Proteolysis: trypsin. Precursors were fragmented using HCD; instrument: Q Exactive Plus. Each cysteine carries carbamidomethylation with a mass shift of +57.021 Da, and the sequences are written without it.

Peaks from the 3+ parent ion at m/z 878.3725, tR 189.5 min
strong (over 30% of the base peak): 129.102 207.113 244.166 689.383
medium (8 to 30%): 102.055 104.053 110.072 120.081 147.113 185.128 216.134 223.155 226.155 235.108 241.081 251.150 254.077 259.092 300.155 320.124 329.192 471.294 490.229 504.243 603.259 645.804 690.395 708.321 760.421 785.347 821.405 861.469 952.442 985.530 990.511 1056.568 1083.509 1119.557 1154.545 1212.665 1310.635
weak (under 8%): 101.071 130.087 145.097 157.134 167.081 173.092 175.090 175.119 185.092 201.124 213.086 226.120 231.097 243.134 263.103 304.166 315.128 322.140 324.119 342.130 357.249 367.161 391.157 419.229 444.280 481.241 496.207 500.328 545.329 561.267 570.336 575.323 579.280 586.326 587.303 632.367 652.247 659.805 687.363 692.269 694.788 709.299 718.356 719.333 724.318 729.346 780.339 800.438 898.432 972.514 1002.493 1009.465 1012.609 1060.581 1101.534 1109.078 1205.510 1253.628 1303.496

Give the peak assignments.
147.113 (y1), 244.166 (y2), 357.249 (y3), 444.280 (y4), 545.329 (y5), 632.367 (y6), 689.383 (y7), 760.421 (y8), 861.469 (y9), 990.511 (y10), 1119.557 (y11), 235.108 (b2), 322.140 (b3), 579.280 (b5), 708.321 (b6), 821.405 (b7), 952.442 (b8), 129.102 (y1-18), 130.087 (y1-17), 226.155 (y2-18), 1101.534 (y11-18), 561.267 (b5-18), 1303.496 (b11-98), 652.247 (b11-98^2), 207.113 (a2), 102.055 (imm(E)), 104.053 (imm(M)), 120.081 (imm(F))

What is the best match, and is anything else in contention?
{"SFSKEELMS(ph)S(ph)DLEETAGSTSIPK": "99%"}

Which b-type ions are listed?
b2, b3, b5, b6, b7 and b8.

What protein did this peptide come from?
Nucleolar protein 56 (NOP56, O00567), residues 511 to 533.

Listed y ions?
y1, y2, y3, y4, y5, y6, y7, y8, y9, y10 and y11.